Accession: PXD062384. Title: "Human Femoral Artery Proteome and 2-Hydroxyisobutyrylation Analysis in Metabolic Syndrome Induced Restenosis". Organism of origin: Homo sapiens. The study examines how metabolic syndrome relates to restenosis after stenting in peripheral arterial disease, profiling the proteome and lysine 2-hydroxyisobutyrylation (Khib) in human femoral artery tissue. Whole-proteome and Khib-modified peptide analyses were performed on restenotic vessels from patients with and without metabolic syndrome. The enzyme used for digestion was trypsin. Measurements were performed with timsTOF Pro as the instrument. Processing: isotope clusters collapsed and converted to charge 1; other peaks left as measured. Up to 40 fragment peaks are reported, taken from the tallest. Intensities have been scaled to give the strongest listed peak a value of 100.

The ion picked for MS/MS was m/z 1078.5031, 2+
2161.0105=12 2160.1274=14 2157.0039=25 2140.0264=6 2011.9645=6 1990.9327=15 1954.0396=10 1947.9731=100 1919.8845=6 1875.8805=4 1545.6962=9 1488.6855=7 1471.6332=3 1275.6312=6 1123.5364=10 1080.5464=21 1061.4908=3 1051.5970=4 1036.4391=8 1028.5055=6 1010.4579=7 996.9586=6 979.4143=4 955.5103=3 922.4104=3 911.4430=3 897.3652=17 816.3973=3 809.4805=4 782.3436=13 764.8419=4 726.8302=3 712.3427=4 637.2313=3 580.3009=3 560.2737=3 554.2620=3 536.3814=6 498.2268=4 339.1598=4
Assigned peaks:
| m/z | ion |
|---|---|
| 498.2268 | y4 |
| 1036.4391 | b9 |
| 1488.6855 | b14 |
| 1545.6962 | b15 +G |
| 1919.8845 | b18 +IFN |
| 1990.9327 | b19 +A |
| 1471.6332 | b14-NH3 |
| 764.8419 | b15-NH3++ |
Leading candidate: TLGEYHGYDPGINAGIFNAF
Chance of being right: 85%
PTMs: none; Monoisotopic mass: 2155.0011 Da; Precursor error: -4.4 ppm; Backbone bonds with an ion: 6 of 19; Protein: Peroxidasin homolog (PXDN, Q92626); Protein positions: 1046-1065; Precursor neutral mass: 2154.992 Da; Cleavage: one end was not made by the enzyme